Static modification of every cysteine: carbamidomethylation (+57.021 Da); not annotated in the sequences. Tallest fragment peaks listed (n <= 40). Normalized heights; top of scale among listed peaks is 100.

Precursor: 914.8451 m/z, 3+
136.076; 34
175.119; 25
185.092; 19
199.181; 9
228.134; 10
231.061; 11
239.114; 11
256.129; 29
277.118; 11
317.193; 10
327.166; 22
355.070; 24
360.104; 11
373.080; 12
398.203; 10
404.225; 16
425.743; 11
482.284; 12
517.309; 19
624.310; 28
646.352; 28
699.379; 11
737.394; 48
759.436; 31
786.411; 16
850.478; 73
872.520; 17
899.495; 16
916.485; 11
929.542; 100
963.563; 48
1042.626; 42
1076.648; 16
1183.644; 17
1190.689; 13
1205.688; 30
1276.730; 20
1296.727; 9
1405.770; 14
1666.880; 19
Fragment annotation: 929.542 [y(9)]; 850.478 [b(8)]; 737.394 [b(7)]; 963.563 [b(9)]; 1042.626 [y(10)]; 136.076 [immonium Y]; 759.436 [y(7)]; 1205.688 [y(11)]; 624.310 [b(6)]; 646.352 [y(6)]; 175.119 [y(1)]; 1276.730 [y(12)]; 517.309 [y(5)]; 1666.880 [y(16)]; 872.520 [y(8)]; 1076.648 [b(10)]; 404.225 [y(4)]; 1405.770 [y(13)]; 1190.689 [b(12)]; 482.284 [b(9)^2+]; 277.118 [int FE]; 239.114 [b(2)]; 425.743 [b(8)^2+]; 228.134 [int IN]; 317.193 [y(3)]
Call: THSINALLIIGGFEAYLGLLELSAAR
Confidence: confident, 99%
Mods: none; Molecular formula: C126H204N32O36; Theoretical neutral mass: 2741.5116 Da; Precursor mass error: +0.7 ppm; Explained intensity: 75%; From protein: ATP-dependent 6-phosphofructokinase, platelet type (PFKP, Q01813); Measured neutral mass: 2741.513 Da

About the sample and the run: The sample was obtained from Homo sapiens. Conditions of this sample: clinical group: histologically normal; time: fetal; material: heart; extract: SDS-PAGE gel protein fractionation; method: gel fractionation, LTQ Orbitrap Velos; fraction: 12. The protease here was trypsin. Frag. method: HCD.